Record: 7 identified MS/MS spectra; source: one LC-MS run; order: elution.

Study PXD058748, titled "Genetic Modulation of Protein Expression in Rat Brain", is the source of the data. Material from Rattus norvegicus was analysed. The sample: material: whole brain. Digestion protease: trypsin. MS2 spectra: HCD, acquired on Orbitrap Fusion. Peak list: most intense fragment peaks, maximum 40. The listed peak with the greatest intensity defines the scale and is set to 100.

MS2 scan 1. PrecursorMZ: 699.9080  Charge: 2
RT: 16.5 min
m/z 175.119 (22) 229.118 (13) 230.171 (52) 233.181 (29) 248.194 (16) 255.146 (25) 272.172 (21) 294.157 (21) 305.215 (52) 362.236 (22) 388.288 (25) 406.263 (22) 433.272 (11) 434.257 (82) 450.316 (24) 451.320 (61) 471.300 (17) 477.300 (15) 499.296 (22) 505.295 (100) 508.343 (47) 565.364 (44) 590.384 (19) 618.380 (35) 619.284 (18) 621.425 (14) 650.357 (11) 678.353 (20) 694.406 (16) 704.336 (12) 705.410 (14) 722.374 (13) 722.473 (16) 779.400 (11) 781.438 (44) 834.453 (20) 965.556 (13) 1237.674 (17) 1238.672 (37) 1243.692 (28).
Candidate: [TMTpro]-EAISEGGK[TMTpro]
Confidence: 0.99
Calculated mass: 1397.8011 Da
Mass error: +0.2 ppm
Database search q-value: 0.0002
Order not fixed by the main ion series: none
Labelled peaks:
451.320,y1 +K[TMTpro]
508.343,y2 +G
565.364,y3 +G
694.406,y4 +E
781.438,y5 +S
965.556,y7 +AI
434.257,b1 +[TMTpro]-E
505.295,b2 +A
618.380,b3 +I
705.410,b4 +S
834.453,b5 +E
406.263,a1
477.300,a2
590.384,a3
305.215,tag ion

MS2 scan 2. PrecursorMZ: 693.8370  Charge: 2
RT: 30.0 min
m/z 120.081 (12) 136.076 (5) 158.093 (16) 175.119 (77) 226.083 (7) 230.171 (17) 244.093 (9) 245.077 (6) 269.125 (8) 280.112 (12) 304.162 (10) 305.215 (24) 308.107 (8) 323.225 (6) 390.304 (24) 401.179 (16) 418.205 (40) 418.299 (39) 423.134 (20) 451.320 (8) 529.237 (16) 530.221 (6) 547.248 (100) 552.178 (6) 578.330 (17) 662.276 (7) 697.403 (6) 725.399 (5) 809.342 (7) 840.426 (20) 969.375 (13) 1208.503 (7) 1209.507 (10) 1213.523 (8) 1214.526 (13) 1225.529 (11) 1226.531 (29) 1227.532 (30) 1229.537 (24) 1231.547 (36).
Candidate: [TMTpro]-IC[Carbamidomethyl]FDENER
Confidence: 0.99
Calculated mass: 1385.6570 Da
Mass error: +1.8 ppm
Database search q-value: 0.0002
Order not fixed by the main ion series: none
Labelled peaks:
175.119,y1 +R
304.162,y2 +E
418.205,y3 +N
547.248,y4 +E
662.276,y5 +D
809.342,y6 +F
969.375,y7 +C[Carbamidomethyl]
418.299,b1 +[TMTpro]-I
578.330,b2 +C[Carbamidomethyl]
725.399,b3 +F
840.426,b4 +D
158.093,y1-NH3
401.179,y3-NH3
529.237,y4-H2O
530.221,y4-NH3
390.304,a1
697.403,a3
226.083,int. EN-H2O
244.093,int. EN
245.077,int. DE
280.112,int. C[Carbamidomethyl]F-CO
308.107,int. C[Carbamidomethyl]F
423.134,int. C[Carbamidomethyl]FD
552.178,int. C[Carbamidomethyl]FDE
120.081,immonium F
305.215,tag ion

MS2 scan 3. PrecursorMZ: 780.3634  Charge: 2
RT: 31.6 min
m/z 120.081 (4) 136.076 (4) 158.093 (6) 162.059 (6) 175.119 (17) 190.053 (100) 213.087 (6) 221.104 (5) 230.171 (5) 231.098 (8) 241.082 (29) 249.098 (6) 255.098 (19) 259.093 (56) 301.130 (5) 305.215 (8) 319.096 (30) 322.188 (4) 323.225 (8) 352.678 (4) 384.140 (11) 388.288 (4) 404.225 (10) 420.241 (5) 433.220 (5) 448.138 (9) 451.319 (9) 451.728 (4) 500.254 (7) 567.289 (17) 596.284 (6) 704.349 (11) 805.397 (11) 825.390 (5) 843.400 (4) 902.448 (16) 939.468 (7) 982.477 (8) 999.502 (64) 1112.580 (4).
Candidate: [Acetyl]-M[Oxidation]EEIPPTHYAASR
Confidence: 0.99
Calculated mass: 1558.7086 Da
Mass error: +2.3 ppm
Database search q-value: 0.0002
Order not fixed by the main ion series: A10-S12
Labelled peaks:
175.119,y1 +R
404.225,y4 +AAS
567.289,y5 +Y
704.349,y6 +H
352.678,y6(2+)
805.397,y7 +T
902.448,y8 +P
451.728,y8(2+)
999.502,y9 +P
500.254,y9(2+)
1112.580,y10 +I
190.053,b1 +[Acetyl]-M[Oxidation]
319.096,b2 +E
448.138,b3 +E
158.093,y1-NH3
982.477,y9-NH3
255.098,b2-CH4SO
384.140,b3-CH4SO
162.059,a1
231.098,int. EE-CO
241.082,int. EE-H2O
259.093,int. EE
301.130,int. HY
433.220,int. PPTH
596.284,int. PPTHY
136.076,immonium Y

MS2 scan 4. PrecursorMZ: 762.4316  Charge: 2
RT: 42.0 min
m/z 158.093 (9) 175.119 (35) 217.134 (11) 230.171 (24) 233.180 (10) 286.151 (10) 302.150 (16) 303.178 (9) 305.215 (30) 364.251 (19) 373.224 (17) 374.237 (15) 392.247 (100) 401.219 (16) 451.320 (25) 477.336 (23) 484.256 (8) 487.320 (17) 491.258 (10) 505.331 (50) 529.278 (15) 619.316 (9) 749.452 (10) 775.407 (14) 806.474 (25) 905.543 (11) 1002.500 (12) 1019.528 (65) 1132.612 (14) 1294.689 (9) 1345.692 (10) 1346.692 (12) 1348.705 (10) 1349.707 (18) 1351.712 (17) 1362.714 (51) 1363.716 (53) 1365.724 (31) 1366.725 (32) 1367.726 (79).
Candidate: [TMTpro]-SLPFGVQSTQR
Confidence: 0.99
Calculated mass: 1522.8428 Da
Mass error: +3.8 ppm
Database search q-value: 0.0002
Order not fixed by the main ion series: P3-F4, S8-T9
Labelled peaks:
175.119,y1 +R
303.178,y2 +Q
491.258,y4 +ST
619.316,y5 +Q
775.407,y7 +GV
1019.528,y9 +PF
1132.612,y10 +L
392.247,b1 +[TMTpro]-S
505.331,b2 +L
749.452,b4 +PF
806.474,b5 +G
905.543,b6 +V
158.093,y1-NH3
286.151,y2-NH3
1002.500,y9-NH3
487.320,b2-H2O
364.251,a1
477.336,a2
302.150,int. PFG
401.219,int. PFGV
529.278,int. PFGVQ
305.215,tag ion

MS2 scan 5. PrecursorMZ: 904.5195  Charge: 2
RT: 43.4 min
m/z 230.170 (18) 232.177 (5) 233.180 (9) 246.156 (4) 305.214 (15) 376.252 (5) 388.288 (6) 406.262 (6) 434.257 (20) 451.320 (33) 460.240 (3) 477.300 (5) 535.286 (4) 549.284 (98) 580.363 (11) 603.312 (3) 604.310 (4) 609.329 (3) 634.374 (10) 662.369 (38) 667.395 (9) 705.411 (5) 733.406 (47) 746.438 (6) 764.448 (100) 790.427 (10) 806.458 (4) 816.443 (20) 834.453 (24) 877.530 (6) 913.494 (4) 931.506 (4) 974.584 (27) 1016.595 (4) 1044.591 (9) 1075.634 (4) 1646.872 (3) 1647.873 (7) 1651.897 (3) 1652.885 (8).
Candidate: [TMTpro]-EDIATPLPSEK[TMTpro]
Confidence: 0.99
Calculated mass: 1807.0224 Da
Mass error: +1.1 ppm
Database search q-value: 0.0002
Order not fixed by the main ion series: none
Labelled peaks:
451.320,y1 +K[TMTpro]
580.363,y2 +E
667.395,y3 +S
764.448,y4 +P
877.530,y5 +L
974.584,y6 +P
1075.634,y7 +T
434.257,b1 +[TMTpro]-E
549.284,b2 +D
662.369,b3 +I
733.406,b4 +A
834.453,b5 +T
931.506,b6 +P
1044.591,b7 +L
746.438,y4-H2O
816.443,b5-H2O
913.494,b6-H2O
406.262,a1
634.374,a3
705.411,a4
806.458,a5
1016.595,a7
305.214,tag ion

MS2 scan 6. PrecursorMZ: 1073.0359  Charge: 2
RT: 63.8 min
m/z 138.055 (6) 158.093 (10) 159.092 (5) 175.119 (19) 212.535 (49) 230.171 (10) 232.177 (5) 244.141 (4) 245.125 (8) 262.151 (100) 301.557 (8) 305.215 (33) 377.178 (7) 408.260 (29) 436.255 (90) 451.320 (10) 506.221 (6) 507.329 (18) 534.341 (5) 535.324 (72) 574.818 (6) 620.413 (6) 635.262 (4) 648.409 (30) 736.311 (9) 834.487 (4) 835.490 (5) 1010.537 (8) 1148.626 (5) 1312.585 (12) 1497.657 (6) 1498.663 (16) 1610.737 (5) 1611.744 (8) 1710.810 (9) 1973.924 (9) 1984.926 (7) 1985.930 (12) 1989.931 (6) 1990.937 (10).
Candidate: [TMTpro]-MVIWGANAYVTEEDSR
Confidence: 0.99
Calculated mass: 2144.0533 Da
Mass error: +1.8 ppm
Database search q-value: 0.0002
Order not fixed by the main ion series: G5-V10
Labelled peaks:
175.119,y1 +R
262.151,y2 +S
377.178,y3 +D
506.221,y4 +E
635.262,y5 +E
736.311,y6 +T
1497.657,y13
1610.737,y14 +I
436.255,b1 +[TMTpro]-M
535.324,b2 +V
648.409,b3 +I
834.487,b4 +W
158.093,y1-NH3
244.141,y2-H2O
245.125,y2-NH3
408.260,a1
507.329,a2
620.413,a3
159.092,immonium W
305.215,tag ion
1611.744,y14 iso1

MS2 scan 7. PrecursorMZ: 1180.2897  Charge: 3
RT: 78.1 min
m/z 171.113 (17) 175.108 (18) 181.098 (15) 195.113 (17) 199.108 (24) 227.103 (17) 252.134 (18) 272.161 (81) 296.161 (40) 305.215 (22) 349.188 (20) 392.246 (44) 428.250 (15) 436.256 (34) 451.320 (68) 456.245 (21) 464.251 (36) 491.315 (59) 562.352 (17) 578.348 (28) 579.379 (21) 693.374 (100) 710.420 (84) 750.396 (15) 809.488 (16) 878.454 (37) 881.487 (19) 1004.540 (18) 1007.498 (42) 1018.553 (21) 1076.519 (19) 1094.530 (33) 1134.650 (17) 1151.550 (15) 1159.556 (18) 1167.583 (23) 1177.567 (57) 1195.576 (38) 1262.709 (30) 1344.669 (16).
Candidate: [TMTpro]-SVSDGQESTPPTPAPTSGIVGALM[Oxidation]EVMQK[TMTpro]
Confidence: 0.90
Calculated mass: 3537.8192 Da
Mass error: +7.9 ppm
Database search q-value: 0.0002
Order not fixed by the main ion series: P10-E25
Labelled peaks:
451.320,y1 +K[TMTpro]
579.379,y2 +Q
710.420,y3 +M
809.488,y4 +V
392.246,b1 +[TMTpro]-S
491.315,b2 +V
578.348,b3 +S
693.374,b4 +D
750.396,b5 +G
878.454,b6 +Q
1007.498,b7 +E
1094.530,b8 +S
1195.576,b9 +T
562.352,y2-NH3
1134.650,y7-CH4SO
1262.709,y9-CH4SO
1076.519,b8-H2O
1177.567,b9-H2O
1167.583,a9
171.113,int. GI
181.098,int. TP-H2O
195.113,int. PP
199.108,int. TP
296.161,int. TPP
456.245,int. PTSGI
464.251,int. PPTPA
305.215,tag ion